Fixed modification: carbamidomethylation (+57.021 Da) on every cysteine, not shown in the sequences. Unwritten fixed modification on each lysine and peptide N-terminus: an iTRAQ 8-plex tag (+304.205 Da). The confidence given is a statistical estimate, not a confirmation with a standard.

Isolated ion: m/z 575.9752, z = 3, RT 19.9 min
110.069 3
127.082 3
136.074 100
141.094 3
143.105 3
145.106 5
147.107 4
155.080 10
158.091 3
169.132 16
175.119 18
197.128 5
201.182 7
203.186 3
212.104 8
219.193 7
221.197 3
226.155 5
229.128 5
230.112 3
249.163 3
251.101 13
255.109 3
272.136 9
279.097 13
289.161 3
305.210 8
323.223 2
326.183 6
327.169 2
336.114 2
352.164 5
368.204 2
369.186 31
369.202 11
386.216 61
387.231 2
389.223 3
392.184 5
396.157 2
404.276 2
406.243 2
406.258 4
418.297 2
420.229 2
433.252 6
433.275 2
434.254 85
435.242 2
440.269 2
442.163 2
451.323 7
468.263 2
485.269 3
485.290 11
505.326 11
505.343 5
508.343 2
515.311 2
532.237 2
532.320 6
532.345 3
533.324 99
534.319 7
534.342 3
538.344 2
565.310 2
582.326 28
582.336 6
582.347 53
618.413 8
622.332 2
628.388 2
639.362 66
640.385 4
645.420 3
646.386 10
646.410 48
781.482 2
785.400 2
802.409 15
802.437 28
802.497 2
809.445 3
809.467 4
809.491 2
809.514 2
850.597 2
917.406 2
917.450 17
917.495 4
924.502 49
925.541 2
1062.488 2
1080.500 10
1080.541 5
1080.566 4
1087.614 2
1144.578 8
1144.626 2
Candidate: EVIYDYGPVPNR - almost certain, 99%
Precursor error: -0.2 ppm
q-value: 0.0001
Observed mass: 1724.904 Da
Annotation: Imm-Y at 136.074, GP internal at 155.080, y1-NH3 at 158.091, PV-CO internal at 169.132, y1 at 175.119, PV internal at 197.128, PN internal at 212.104, YD-CO internal at 251.101, y2-NH3 at 272.136, YD internal at 279.097, y2 at 289.161, whole tag at 305.210, y3-H2O at 368.204, y3-NH3 at 369.186, y3 at 386.216, IYD internal at 392.184, a1 at 406.258, b1 at 434.254, YDY internal at 442.163, y4-NH3 at 468.263, y4 at 485.290, a2 at 505.326, b2-H2O at 515.311, y9-NH3++ at 532.237, b2 at 533.324, y5-NH3 at 565.310, y5 at 582.336, a3 at 618.413, y6-NH3 at 622.332, b3-H2O at 628.388, y6 at 639.362, b3 at 646.410, y7-NH3 at 785.400, y7 at 802.409, b4 at 809.467, y8 at 917.450, b5 at 924.502, y9-H2O at 1062.488, y9 at 1080.500, b7 at 1144.578

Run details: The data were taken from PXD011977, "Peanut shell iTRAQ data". Source species: Arachis hypogaea. Sample conditions: run type: fraction series; material: shell; extract: high-pH reversed-phase peptide fraction; itraq channels: mixed treatment conditions. Digested with trypsin. The mass spectrometer used for acquisition was TripleTOF 5600.